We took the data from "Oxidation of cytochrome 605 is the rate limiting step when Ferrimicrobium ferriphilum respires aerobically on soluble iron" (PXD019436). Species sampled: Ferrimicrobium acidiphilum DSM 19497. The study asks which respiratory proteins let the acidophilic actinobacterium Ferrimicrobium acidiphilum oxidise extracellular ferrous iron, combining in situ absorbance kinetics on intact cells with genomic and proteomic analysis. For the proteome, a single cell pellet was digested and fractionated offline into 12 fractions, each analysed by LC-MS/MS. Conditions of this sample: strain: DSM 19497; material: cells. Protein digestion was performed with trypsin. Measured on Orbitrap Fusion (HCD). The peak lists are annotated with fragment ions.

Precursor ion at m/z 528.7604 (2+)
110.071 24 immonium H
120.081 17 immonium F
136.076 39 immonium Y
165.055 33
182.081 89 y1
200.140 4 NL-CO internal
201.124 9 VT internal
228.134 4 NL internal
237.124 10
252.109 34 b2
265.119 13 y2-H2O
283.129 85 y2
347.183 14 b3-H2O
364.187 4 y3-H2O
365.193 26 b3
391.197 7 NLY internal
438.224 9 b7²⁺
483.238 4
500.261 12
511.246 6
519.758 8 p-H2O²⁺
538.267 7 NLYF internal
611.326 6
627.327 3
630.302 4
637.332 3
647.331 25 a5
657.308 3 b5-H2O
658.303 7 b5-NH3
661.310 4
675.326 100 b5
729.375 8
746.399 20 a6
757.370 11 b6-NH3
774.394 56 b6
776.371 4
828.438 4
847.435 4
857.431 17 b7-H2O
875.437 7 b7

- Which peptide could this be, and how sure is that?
  HNLYFVTY, almost certain, 99%